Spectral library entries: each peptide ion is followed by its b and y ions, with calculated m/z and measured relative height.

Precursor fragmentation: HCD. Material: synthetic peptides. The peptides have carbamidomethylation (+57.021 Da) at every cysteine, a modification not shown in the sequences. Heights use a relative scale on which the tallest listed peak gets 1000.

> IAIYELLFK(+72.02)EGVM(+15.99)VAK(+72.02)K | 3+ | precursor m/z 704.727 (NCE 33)
[
peak 1409.77 80 [y11]
peak 1296.69 329 [y10]
peak 1149.62 386 [y9]
peak 963.55 146 [b8]
peak 949.50 958 [y8]
peak 820.46 1000 [y7]
peak 816.49 197 [b7]
peak 763.44 194 [y6]
peak 703.40 757 [b6]
peak 664.37 676 [y5]
peak 648.85 115 [y10++]
peak 590.32 779 [b5]
peak 582.34 90 [b9++]
peak 575.31 148 [y9++]
peak 517.33 427 [y4]
peak 461.28 247 [b4]
peak 418.27 753 [y3]
peak 382.22 69 [y6++]
peak 347.23 625 [y2]
peak 332.69 89 [y5++]
peak 298.21 299 [b3]
peak 185.13 726 [b2]
peak 147.11 445 [y1]
]

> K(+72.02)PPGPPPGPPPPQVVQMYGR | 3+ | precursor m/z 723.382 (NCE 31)
[
peak 1425.73 100 [y13]
peak 1368.71 70 [y12]
peak 1188.64 194 [b12]
peak 1174.60 149 [y10]
peak 1077.55 192 [y9]
peak 980.50 55 [y8]
peak 897.48 210 [b9]
peak 800.43 644 [b8]
peak 753.37 49 [y6]
peak 708.39 64 [b14++]
peak 684.86 377 [y12++]
peak 636.33 174 [y11++]
peak 587.81 659 [y10++]
peak 549.30 328 [b5]
peak 526.24 28 [y4]
peak 452.25 45 [b4]
peak 449.25 293 [b9++]
peak 400.72 36 [b8++]
peak 323.68 120 [b6++]
peak 298.18 1000 [b2]
peak 275.16 57 [b5++]
peak 232.14 172 [y2]
peak 175.12 477 [y1]
]

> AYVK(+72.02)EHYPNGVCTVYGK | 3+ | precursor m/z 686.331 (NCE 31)
[
peak 1330.64 15 [b11]
peak 1231.57 38 [b10]
peak 1174.55 13 [b9]
peak 1060.51 4 [b8]
peak 997.48 32 [y9]
peak 963.46 138 [b7]
peak 927.43 3 [b15++]
peak 911.94 123 [y15++]
peak 883.43 44 [y8]
peak 800.39 62 [b6]
peak 796.36 2 [b13++]
peak 762.35 4 [y13++]
peak 665.82 16 [b11++]
peak 663.33 26 [b5]
peak 616.29 51 [b10++]
peak 587.78 1 [b9++]
peak 567.31 211 [y5]
peak 547.77 9 [y10++]
peak 534.29 44 [b4]
peak 499.24 19 [y9++]
peak 482.23 46 [b7++]
peak 466.27 96 [y4]
peak 442.22 11 [y8++]
peak 400.70 2 [b6++]
peak 367.20 620 [y3]
peak 334.18 81 [b3]
peak 284.16 26 [y5++]
peak 235.11 1000 [b2]
peak 233.64 3 [y4++]
peak 204.13 384 [y2]
peak 147.11 167 [y1]
]

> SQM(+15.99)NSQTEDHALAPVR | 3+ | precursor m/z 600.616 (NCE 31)
[
peak 1323.67 5 [y12]
peak 1236.63 12 [y11]
peak 1108.57 13 [y10]
peak 1037.38 16 [b9]
peak 1007.53 27 [y9]
peak 878.48 19 [y8]
peak 856.90 8 [y15++]
peak 793.31 58 [b7]
peak 792.88 94 [y14++]
peak 763.46 27 [y7]
peak 719.36 159 [y13++]
peak 692.27 4 [b6]
peak 662.34 96 [y12++]
peak 626.40 65 [y6]
peak 618.82 7 [y11++]
peak 555.36 34 [y5]
peak 554.79 124 [y10++]
peak 504.27 26 [y9++]
peak 477.18 5 [b4]
peak 442.28 22 [y4]
peak 439.75 16 [y8++]
peak 371.24 78 [y3]
peak 363.13 12 [b3]
peak 274.19 414 [y2]
peak 216.10 208 [b2]
peak 175.12 1000 [y1]
]